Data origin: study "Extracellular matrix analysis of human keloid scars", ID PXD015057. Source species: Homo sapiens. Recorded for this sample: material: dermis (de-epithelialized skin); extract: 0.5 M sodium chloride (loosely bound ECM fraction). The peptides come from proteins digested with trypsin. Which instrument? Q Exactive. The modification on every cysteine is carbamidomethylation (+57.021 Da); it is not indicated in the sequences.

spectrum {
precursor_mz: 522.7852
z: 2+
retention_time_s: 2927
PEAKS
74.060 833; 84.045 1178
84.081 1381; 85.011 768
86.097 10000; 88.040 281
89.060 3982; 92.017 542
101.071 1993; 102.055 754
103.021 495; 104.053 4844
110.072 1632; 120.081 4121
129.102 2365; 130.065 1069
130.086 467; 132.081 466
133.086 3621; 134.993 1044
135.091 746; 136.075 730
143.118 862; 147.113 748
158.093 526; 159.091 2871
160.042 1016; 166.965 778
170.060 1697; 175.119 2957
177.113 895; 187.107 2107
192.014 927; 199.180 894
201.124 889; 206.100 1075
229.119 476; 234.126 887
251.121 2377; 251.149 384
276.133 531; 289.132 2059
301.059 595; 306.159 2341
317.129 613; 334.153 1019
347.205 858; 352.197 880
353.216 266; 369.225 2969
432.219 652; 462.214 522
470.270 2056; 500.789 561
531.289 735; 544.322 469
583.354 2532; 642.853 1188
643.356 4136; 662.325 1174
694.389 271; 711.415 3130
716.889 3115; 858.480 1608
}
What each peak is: {"175.12": "y1", "369.23": "y3", "470.27": "y4", "583.35": "y5", "711.42": "y6", "858.48": "y7", "334.15": "b2", "462.21": "b3", "158.09": "y1-17", "352.20": "y3-17", "694.39": "y6-17", "347.21": "y6-18^2", "306.16": "a2", "74.06": "immonium T", "84.05": "immonium Q-17", "86.10": "immonium L/I", "101.07": "immonium Q", "120.08": "immonium F", "159.09": "immonium W"}
Candidate sequences: {"WFQLTPPR": "high"}
Modified residues: none
Molecular formula: C51H73N13O11
Calculated monoisotopic mass: 1043.5553 Da
Mass error: +0.6 ppm
Bonds covered: 6 of 7
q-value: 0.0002
Source protein: Polyunsaturated fatty acid lipoxygenase ALOX15B (ALOX15B, O15296)
Position in protein: 91-98
Organism: Homo sapiens
Neutral mass: 1043.556 Da
Order not fixed by the main ion series: none